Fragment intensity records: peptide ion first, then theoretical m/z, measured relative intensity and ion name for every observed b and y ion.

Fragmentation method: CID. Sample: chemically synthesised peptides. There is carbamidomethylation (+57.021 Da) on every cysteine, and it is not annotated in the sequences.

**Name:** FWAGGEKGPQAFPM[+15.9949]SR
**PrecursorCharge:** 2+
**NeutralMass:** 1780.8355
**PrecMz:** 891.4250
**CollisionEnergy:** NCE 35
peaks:
334.15 <71> (b2)
506.24 <428> (y4)
648.28 <357> (b6)
653.31 <285> (y5)
660.82 <143> (y12(2+))
689.33 <285> (y13(2+))
724.34 <500> (y6)
776.37 <214> (b7)
817.89 <143> (y15(2+))
833.39 <214> (b8)
949.46 <357> (y8)
1006.48 <999> (y9)
1058.51 <71> (b10)
1129.54 <214> (b11)
1134.57 <285> (y10)
1276.61 <357> (b12)
1377.66 <71> (y13)
1448.70 <71> (y14)
END

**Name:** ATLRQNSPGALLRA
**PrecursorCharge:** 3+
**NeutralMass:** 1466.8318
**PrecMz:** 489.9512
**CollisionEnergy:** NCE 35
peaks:
173.09 <10> (b2)
246.16 <30> (y2)
342.69 <40> (b6(2+))
349.22 <999> (y7(2+))
359.24 <190> (y3)
386.21 <400> (b7(2+))
392.74 <100> (y8(2+))
434.74 <70> (b8(2+))
442.28 <40> (b4)
449.76 <10> (y9(2+))
463.25 <50> (b9(2+))
472.32 <280> (y4)
498.76 <40> (b10(2+))
513.79 <20> (y10(2+))
543.36 <90> (y5)
555.31 <140> (b11(2+))
570.34 <30> (b5)
591.84 <50> (y11(2+))
600.38 <230> (y6)
611.85 <20> (b12(2+))
648.38 <190> (y12(2+))
684.38 <80> (b6)
689.90 <90> (b13(2+))
697.44 <639> (y7)
771.41 <400> (b7)
784.47 <20> (y8)
END

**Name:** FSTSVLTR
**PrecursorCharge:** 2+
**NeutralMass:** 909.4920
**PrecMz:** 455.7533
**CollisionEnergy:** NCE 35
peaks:
175.12 <33> (y1)
235.11 <333> (b2)
244.66 <67> (y4(2+))
276.17 <166> (y2)
338.70 <67> (y6(2+))
389.25 <766> (y3)
423.19 <67> (b4)
488.32 <400> (y4)
522.26 <166> (b5)
575.35 <932> (y5)
635.34 <100> (b6)
676.40 <999> (y6)
763.43 <200> (y7)
END

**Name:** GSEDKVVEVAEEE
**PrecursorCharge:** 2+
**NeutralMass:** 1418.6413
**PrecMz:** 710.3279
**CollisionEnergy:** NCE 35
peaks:
277.10 <102> (y2)
389.13 <17> (b4)
406.15 <68> (y3)
477.18 <423> (y4)
507.76 <17> (b10(2+))
517.23 <51> (b5)
572.28 <85> (b11(2+))
573.78 <34> (y10(2+))
576.25 <220> (y5)
616.29 <186> (b6)
636.80 <186> (b12(2+))
638.30 <34> (y11(2+))
681.82 <34> (y12(2+))
715.36 <68> (b7)
804.36 <85> (y7)
844.40 <322> (b8)
903.43 <17> (y8)
943.47 <999> (b9)
1014.51 <305> (b10)
1143.55 <271> (b11)
1272.60 <51> (b12)
END

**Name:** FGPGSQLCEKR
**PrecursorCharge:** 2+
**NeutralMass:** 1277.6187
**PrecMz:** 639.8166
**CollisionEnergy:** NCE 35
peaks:
303.21 <120> (y2)
359.17 <20> (b4)
432.26 <30> (y3)
460.73 <20> (y7(2+))
489.25 <20> (y8(2+))
537.77 <999> (y9(2+))
566.28 <300> (y10(2+))
574.26 <20> (b6)
592.29 <80> (y4)
687.35 <20> (b7)
705.37 <90> (y5)
833.43 <60> (y6)
920.46 <50> (y7)
976.42 <70> (b9)
977.48 <70> (y8)
1074.54 <20> (y9)
1104.51 <20> (b10)
END

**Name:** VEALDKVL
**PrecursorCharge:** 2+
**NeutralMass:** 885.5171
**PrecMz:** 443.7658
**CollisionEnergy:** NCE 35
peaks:
132.10 <70> (y1)
229.12 <500> (b2)
231.17 <40> (y2)
300.16 <130> (b3)
329.71 <10> (y6(2+))
359.27 <30> (y3)
378.22 <90> (b7(2+))
394.23 <10> (y7(2+))
413.24 <70> (b4)
474.29 <150> (y4)
528.27 <40> (b5)
587.38 <160> (y5)
656.36 <110> (b6)
658.41 <999> (y6)
755.43 <460> (b7)
787.46 <50> (y7)
END

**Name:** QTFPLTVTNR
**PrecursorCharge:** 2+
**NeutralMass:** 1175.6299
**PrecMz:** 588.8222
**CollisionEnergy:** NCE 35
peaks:
175.12 <50> (y1)
230.11 <190> (b2)
289.16 <90> (y2)
352.21 <10> (y6(2+))
377.18 <180> (b3)
390.21 <779> (y3)
400.73 <979> (y7(2+))
474.23 <629> (b4)
489.28 <539> (y4)
524.79 <80> (y9(2+))
688.37 <40> (b6)
703.41 <539> (y6)
787.43 <40> (b7)
800.46 <999> (y7)
888.48 <10> (b8)
947.53 <310> (y8)
1002.53 <40> (b9)
1048.58 <30> (y9)
END

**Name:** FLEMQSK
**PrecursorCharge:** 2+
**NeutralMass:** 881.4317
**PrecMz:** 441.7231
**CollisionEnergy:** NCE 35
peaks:
147.11 <20> (y1)
234.14 <60> (y2)
261.16 <290> (b2)
362.20 <30> (y3)
368.19 <10> (y6(2+))
390.20 <50> (b3)
493.24 <130> (y4)
521.24 <10> (b4)
622.29 <999> (y5)
649.30 <20> (b5)
735.37 <70> (y6)
736.33 <30> (b6)
END

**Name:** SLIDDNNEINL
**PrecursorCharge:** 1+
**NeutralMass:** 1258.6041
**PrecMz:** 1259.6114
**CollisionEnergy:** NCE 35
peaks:
429.23 <20> (b4)
544.26 <80> (b5)
602.31 <50> (y5)
658.30 <60> (b6)
716.36 <70> (y6)
772.35 <140> (b7)
831.38 <70> (y7)
901.39 <669> (b8)
946.41 <150> (y8)
1014.47 <999> (b9)
1059.50 <170> (y9)
1128.52 <639> (b10)
END

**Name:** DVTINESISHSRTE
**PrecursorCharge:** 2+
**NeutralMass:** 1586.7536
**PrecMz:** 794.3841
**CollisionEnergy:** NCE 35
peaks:
249.11 <10> (y2)
316.15 <100> (b3)
405.21 <110> (y3)
429.23 <30> (b4)
458.73 <40> (y8(2+))
492.24 <390> (y4)
523.25 <20> (y9(2+))
543.28 <20> (b5)
548.77 <10> (b10(2+))
580.27 <240> (y10(2+))
592.28 <10> (b11(2+))
629.30 <370> (y5)
636.81 <240> (y11(2+))
670.33 <340> (b12(2+))
672.32 <150> (b6)
687.34 <559> (y12(2+))
716.33 <999> (y6)
720.86 <400> (b13(2+))
736.87 <380> (y13(2+))
759.35 <70> (b7)
829.42 <240> (y7)
872.44 <40> (b8)
916.45 <559> (y8)
959.47 <40> (b9)
1045.49 <310> (y9)
1096.53 <100> (b10)
1159.53 <709> (y10)
1183.56 <80> (b11)
1272.62 <110> (y11)
1373.67 <70> (y12)
END

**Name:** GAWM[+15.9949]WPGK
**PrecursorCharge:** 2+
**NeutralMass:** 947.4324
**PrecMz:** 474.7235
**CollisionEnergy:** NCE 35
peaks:
147.11 <10> (y1)
204.13 <40> (y2)
301.19 <210> (y3)
315.15 <50> (b3)
410.69 <999> (y6(2+))
446.21 <130> (y7(2+))
462.18 <150> (b4)
487.27 <170> (y4)
634.30 <180> (y5)
648.26 <170> (b5)
745.31 <60> (b6)
802.33 <30> (b7)
820.38 <180> (y6)
END

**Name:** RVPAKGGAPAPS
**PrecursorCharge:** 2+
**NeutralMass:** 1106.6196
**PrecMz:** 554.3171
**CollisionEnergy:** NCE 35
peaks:
203.10 <569> (y2)
256.18 <170> (b2)
274.14 <20> (y3)
353.23 <10> (b3)
369.22 <20> (b8(2+))
371.19 <210> (y4)
417.75 <160> (b9(2+))
424.27 <110> (b4)
426.73 <10> (y10(2+))
442.23 <40> (y5)
453.27 <889> (b10(2+))
499.25 <30> (y6)
501.80 <320> (b11(2+))
609.38 <40> (b6)
666.40 <60> (b7)
684.37 <40> (y8)
737.44 <739> (b8)
834.49 <50> (b9)
852.46 <120> (y10)
905.53 <999> (b10)
951.53 <40> (y11)
END